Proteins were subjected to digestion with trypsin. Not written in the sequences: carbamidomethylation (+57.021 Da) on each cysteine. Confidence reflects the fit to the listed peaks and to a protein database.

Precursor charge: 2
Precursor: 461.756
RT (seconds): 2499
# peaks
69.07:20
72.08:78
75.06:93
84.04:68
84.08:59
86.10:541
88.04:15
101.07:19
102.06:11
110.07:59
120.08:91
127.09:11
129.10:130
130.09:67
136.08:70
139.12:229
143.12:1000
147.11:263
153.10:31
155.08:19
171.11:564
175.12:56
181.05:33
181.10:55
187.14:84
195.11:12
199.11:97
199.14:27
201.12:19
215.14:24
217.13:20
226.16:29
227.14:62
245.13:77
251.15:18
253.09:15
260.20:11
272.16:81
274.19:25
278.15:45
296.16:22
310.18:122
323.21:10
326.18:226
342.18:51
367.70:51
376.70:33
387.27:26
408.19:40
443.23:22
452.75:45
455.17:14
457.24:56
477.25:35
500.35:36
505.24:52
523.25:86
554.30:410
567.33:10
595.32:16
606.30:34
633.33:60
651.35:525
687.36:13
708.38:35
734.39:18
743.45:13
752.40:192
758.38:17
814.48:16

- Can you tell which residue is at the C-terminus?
  Lysine [K].

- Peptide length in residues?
  It contains 8 residues.

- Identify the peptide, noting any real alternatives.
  {"GITPPFYK": "99%"}

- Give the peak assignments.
  84.08 immonium K-17; 86.10 immonium L/I; 120.08 immonium F; 129.10 y1-18; 130.09 y1-17; 136.08 immonium Y; 143.12 a2; 147.11 y1; 153.10 b2-18; 171.11 b2; 181.10 TP-18 internal; 187.14 IT-28 internal; 195.11 PP internal; 199.11 TP internal; 215.14 IT internal; 217.13 PF-28 internal; 245.13 PF internal; 272.16 b3; 278.15 TPP-18 internal; 296.16 TPP internal; 310.18 y2; 326.18 y5^2; 342.18 PPF internal; 367.70 y6-18^2; 376.70 y6^2; 408.19 PFY internal; 443.23 TPPF internal; 452.75 p-18^2; 457.24 y3; 505.24 PPFY internal; 554.30 y4; 651.35 y5; 734.39 y6-18; 752.40 y6; 758.38 b7-18

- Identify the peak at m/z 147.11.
  It is y1 at m/z 147.11: the last residue (K), charge 1+.

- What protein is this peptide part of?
  Peptidase A1 domain-containing protein (SMACR_03712, A0A8S8ZYK3), residues 203 to 210.